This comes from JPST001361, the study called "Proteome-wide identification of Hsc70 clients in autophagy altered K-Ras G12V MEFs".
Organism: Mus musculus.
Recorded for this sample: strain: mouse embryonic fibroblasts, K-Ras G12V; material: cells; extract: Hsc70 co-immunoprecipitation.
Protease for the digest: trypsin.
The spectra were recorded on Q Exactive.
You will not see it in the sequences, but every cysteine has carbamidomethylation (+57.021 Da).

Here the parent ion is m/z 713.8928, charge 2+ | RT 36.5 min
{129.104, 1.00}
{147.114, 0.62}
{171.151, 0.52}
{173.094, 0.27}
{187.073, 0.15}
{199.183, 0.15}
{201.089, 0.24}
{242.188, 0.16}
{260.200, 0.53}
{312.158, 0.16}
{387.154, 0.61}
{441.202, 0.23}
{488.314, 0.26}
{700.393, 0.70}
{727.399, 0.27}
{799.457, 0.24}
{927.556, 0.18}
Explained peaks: 147.11 -> y1+ +K, 260.20 -> y2+ +L, 488.31 -> y4+ +VE, 700.39 -> y6+ +PD, 799.46 -> y7+ +V, 927.56 -> y8+ +K, 201.09 -> b2+ +AE, 387.15 -> b4+ +GE, 727.40 -> b7+ +IKV, 129.10 -> y1-H2O+, 242.19 -> y2-H2O+, 173.09 -> a2+, 187.07 -> internal EG, 312.16 -> internal VPD, 441.20 -> internal PDVE
Candidates, best first:
- AEGEIKVPDVELK | 99%
Modified residues: none
Monoisotopic mass: 1425.7715 Da
Error: -0.3 ppm
From protein: AHNAK nucleoprotein (Ahnak, E9Q616)
Location: 842-854
Measured neutral mass: 1425.771 Da
Order taken from the database: A1-E2, G3-E4, P8-D9, V10-E11